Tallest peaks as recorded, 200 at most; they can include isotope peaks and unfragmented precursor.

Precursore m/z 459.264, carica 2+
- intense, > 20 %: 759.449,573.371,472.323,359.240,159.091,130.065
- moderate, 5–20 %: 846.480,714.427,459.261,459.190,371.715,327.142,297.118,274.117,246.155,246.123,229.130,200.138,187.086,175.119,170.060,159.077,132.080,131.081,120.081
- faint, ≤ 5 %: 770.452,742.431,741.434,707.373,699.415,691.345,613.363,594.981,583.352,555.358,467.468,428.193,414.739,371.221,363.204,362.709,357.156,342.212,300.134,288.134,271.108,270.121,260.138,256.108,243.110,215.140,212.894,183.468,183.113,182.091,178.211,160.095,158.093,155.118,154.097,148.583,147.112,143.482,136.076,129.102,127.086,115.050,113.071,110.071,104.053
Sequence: ASWTLLAR
Match probability: 0.99
PTMs: none
Chemical formula: C42H68N12O11
Monoisotopic mass: 916.5131 Da
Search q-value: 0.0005
Measured neutral mass: 916.513 Da
Order taken from the database: none
Peak annotations: 131.081 is a2, 158.093 is y1-NH3, 159.077 is b2, 159.091 is Imm-W, 160.095 is Imm-W 13C, 175.119 is y1, 215.140 is internal TL, 229.130 is y2-NH3, 246.123 is internal SW-CO, 246.155 is y2, 256.108 is internal SW-H2O, 260.138 is internal WT-CO, 270.121 is internal WT-H2O, 274.117 is internal SW, 288.134 is internal WT, 327.142 is b3-H2O, 342.212 is y3-NH3, 359.240 is y3, 371.221 is y6-H2O²⁺, 371.715 is y6-NH3²⁺, 414.739 is y7-H2O²⁺, 428.193 is b4-H2O, 459.261 is prec²⁺, 472.323 is y4, 555.358 is y5-H2O, 573.371 is y5, 741.434 is y6-H2O, 759.449 is y6, 846.480 is y7

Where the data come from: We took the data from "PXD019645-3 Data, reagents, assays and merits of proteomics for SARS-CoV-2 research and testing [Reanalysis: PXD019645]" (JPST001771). Sample conditions: material: cells. Enzyme used for proteolysis: trypsin. Note that the instrument was Orbitrap Fusion Lumos.